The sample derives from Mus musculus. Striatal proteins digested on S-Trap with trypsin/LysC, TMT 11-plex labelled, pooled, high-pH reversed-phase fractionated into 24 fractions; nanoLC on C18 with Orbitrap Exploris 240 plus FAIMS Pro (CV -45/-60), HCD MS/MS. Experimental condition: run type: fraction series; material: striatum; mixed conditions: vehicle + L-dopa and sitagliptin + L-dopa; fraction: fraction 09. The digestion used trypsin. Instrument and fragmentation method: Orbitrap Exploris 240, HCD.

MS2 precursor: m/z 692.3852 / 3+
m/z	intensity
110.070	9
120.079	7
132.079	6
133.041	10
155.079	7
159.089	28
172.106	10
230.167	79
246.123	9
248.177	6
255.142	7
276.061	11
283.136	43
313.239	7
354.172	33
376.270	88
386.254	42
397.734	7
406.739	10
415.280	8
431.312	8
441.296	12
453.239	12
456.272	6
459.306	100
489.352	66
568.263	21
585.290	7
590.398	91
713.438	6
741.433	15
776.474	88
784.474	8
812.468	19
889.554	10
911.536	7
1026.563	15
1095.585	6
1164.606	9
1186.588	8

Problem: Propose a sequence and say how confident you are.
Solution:
#1 TK(+229.16)PGQAVDC(+57.02)IWTIK(+229.16), probability 99%

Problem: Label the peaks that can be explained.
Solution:
133.041,immonium C(cam)
155.079,int(PG)
159.089,immonium W
230.167,whole tag
276.061,int(DC(+57.02))
283.136,int(PGQ)
354.172,int(PGQA)
376.270,y1
397.734,b6-H2O^2
406.739,b6^2
431.312,a2
441.296,b2-H2O
453.239,int(PGQAV)
456.272,b7^2
459.306,b2
489.352,y2
568.263,int(PGQAVD)
585.290,b9-NH3^2
590.398,y3
713.438,a5
741.433,b5
776.474,y4
784.474,a6
812.468,b6
889.554,y5
911.536,b7
1026.563,b8
1164.606,y7
1186.588,b9

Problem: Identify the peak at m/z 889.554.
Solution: m/z 889.554 is identified as y5, representing the last 5 residues (IWTIK), charge 1+.

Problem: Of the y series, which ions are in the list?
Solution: y1, y2, y3, y4, y5 and y7.

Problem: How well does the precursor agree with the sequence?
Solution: The m/z should be 692.3956 in theory, so the error is -15.1 ppm.

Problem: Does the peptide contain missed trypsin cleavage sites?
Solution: Missed cleavages: none.